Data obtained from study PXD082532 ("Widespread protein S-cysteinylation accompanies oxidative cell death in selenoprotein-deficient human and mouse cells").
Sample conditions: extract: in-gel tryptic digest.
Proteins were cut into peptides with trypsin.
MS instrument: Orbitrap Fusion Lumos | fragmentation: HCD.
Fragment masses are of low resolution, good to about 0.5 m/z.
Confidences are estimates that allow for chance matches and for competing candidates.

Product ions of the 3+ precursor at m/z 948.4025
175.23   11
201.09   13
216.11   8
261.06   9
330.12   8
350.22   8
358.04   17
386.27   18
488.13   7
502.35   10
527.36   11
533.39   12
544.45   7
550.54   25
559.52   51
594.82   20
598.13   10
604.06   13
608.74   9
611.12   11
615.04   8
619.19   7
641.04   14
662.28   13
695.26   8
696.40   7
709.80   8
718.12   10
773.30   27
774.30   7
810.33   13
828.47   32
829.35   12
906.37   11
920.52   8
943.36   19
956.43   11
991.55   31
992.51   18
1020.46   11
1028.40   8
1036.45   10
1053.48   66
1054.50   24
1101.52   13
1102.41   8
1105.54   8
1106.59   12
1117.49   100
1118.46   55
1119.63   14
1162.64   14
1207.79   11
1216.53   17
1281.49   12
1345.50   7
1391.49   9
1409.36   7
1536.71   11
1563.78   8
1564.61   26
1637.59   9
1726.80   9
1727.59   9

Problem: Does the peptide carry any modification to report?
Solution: Yes. Modification list: N-ethylmaleimide on C11 and oxidation on M19.

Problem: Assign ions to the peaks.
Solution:
  175.23 y1 +R
  386.27 y3 +PN
  533.39 y4 +M[+15.9949]
  662.28 y5 +E
  906.37 y7 +ED
  1020.46 y8 +N
  1117.49 y9 +P
  559.52 y9++
  641.04 y10++ +Y
  1637.59 y12 +C[+125.0477]E
  350.22 b3 +IVH
  828.47 b7
  991.55 b8 +Y
  1105.54 b9 +N
  604.06 b10++ +T
  718.12 b11++ +C[+125.0477]
  1563.78 b12 +E
  1726.80 b13 +Y
  544.45 b9-H2O++
  773.30 b12-H2O++
  810.33 y12-H2O++ or b7-H2O
  829.35 b7 isotope
  992.51 b8 isotope
  1118.46 y9 isotope

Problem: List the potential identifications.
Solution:
  IVHSLDYYNTC[+125.0477]EYPNEDEM[+15.9949]PNR - 0.99

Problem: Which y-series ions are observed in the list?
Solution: y1, y3, y4, y5, y7, y8, y9, y10 and y12.

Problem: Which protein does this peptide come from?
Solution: Serrate RNA effector molecule homolog (SRRT, Q9BXP5, Homo sapiens), residues 618 to 639 (shared; other genes: 1).

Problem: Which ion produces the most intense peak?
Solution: Peak at m/z 1117.49, assigned y9: the last 9 residues (PNEDEMPNR), charge 1+.